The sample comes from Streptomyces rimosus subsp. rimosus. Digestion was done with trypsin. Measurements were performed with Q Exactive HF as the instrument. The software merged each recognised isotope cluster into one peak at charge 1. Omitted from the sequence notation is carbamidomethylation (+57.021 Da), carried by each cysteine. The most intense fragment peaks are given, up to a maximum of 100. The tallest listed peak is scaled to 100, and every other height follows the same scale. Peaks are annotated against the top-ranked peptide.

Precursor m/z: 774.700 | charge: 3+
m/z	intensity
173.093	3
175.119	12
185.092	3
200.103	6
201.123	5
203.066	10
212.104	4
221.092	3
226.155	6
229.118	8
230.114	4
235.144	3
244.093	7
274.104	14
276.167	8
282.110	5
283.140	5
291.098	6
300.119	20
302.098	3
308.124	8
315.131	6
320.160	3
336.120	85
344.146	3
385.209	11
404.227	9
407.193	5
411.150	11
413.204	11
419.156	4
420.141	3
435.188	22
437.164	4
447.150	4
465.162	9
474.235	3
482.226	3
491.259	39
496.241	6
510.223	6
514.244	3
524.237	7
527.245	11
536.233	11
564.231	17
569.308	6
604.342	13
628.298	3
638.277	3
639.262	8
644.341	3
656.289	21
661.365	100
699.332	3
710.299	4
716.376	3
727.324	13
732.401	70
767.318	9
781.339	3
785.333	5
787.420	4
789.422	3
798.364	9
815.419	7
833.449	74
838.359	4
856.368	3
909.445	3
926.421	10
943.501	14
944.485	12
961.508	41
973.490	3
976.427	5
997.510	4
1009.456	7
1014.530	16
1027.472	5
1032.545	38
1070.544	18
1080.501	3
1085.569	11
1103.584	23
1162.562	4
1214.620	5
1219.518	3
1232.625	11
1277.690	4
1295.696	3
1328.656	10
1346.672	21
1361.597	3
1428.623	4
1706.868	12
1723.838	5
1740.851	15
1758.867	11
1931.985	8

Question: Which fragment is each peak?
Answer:
- 175.119: y1+ +R
- 276.167: y2+ +T
- 404.227: y3+ +Q
- 491.259: y4+ +S
- 604.342: y5+ +L
- 661.365: y6+ +G
- 732.401: y7+ +A
- 833.449: y8+ +T
- 961.508: y9+ +Q
- 1032.545: y10+ +A
- 1103.584: y11+ +A
- 1232.625: y12+ +E
- 1346.672: y13+ +N
- 1758.867: y17+
- 336.120: b3+ +DGY
- 435.188: b4+ +V
- 564.231: b5+ +E
- 976.427: b9+
- 1219.518: b11+ +NE
- 1361.597: b13+ +AA
- 474.235: y4-NH3+
- 644.341: y6-NH3+
- 943.501: y9-H2O+
- 944.485: y9-NH3+
- 1014.530: y10-H2O+
- 1085.569: y11-H2O+
- 1214.620: y12-H2O+
- 1328.656: y13-H2O+
- 1740.851: y17-H2O+
- 308.124: a3+
- 407.193: a4+
- 536.233: a5+
- 173.093: TA internal
- 185.092: PS internal
- 200.103: AQ internal
- 201.123: LS internal
- 203.066: SD internal
- 212.104: QT-H2O internal
- 221.092: GY internal
- 229.118: VE internal
- 230.114: QT internal
- 244.093: NE internal
- 282.110: PSD-H2O internal
- 300.119: PSD internal
- 315.131: NEA internal
- 320.160: GYV internal
- 413.204: VEPS internal
- 527.245: PSDIN internal
- 656.289: PSDINE internal

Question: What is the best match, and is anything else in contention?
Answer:
1) DGYVEPSDINEAAQTAGLSQTR	99%

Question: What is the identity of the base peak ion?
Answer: m/z 661.365 is identified as y6+, representing the last 6 residues (GLSQTR), charge 1+.

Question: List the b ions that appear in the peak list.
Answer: b3, b4, b5, b9, b11 and b13.

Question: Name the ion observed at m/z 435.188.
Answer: m/z 435.188 is assigned as b4+, that is, the first 4 residues (DGYV), charge 1+.

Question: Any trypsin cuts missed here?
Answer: None were missed.